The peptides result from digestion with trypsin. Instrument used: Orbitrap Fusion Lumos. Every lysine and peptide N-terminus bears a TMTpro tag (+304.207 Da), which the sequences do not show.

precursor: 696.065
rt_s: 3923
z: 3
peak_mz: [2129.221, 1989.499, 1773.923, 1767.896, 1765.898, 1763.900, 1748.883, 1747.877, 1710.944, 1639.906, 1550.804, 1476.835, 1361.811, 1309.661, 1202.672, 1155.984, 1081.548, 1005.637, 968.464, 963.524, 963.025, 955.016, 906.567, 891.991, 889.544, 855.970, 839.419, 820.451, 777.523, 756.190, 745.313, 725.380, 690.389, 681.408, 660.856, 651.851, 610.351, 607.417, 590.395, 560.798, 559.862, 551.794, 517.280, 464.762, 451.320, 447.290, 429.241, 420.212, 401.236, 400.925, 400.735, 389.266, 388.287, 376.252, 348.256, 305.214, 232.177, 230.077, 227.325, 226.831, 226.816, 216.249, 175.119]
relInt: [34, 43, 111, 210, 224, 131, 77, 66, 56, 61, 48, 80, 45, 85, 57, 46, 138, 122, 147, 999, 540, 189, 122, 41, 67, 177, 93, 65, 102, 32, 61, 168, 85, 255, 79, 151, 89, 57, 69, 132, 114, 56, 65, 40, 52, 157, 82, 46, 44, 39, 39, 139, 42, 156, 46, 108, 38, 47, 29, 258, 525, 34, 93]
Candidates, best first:
1) AAYDNELVEAVKR	near certain, 99%
Elemental formula: C80[13C]14H154N20[15N]4O28; Calculated monoisotopic mass: 2085.1715 Da; Intensity explained: 38%; Backbone bonds with an ion: 11 of 12; Residues whose order the peaks leave open: A10-V11
Marked peaks:
175.119,y1
305.214,cleaved tag
348.256,a1
376.252,b1
389.266,y4(2+)
447.290,b2
559.862,y7(2+)
590.395,y2-NH3
607.417,y2
610.351,b3
681.408,y9(2+)
690.389,prec-NH3(3+)
725.380,b4
777.523,y4
820.451,y11(2+)
839.419,b5
855.970,y12(2+)
889.544,y5-NH3
906.567,y5
968.464,b6
1005.637,y6
1081.548,b7
1309.661,b9
1361.811,y9
1476.835,y10
1639.906,y11
1710.944,y12